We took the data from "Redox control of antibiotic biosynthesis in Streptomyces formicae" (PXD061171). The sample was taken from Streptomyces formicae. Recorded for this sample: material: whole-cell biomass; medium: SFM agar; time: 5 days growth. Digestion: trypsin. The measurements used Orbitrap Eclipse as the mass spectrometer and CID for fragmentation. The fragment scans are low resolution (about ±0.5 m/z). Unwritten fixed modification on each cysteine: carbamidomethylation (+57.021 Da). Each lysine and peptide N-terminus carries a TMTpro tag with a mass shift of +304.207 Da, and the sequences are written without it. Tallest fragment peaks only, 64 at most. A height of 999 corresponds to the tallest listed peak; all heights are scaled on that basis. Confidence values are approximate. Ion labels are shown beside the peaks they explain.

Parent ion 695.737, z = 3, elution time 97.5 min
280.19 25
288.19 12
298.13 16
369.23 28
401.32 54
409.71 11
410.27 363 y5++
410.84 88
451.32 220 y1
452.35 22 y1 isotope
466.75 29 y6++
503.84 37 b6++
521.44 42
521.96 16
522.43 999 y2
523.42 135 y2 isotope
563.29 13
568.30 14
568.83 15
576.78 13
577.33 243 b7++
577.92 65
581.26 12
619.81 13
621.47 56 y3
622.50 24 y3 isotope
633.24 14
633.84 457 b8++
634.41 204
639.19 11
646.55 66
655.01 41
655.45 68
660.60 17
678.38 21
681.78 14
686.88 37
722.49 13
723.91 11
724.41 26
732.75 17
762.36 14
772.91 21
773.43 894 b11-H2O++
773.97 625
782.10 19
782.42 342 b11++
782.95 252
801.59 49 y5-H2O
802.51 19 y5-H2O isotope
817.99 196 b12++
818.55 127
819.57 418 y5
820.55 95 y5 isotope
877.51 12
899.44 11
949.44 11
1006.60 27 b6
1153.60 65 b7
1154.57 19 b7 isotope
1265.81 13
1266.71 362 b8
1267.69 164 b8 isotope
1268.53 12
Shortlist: {"SWLADEFIPTVAK": "confident, 99%"}
Mods: only the fixed ones
Theoretical neutral mass: 2084.1803 Da
Share of listed intensity explained: 71%
Protein's organism: Streptomyces formicae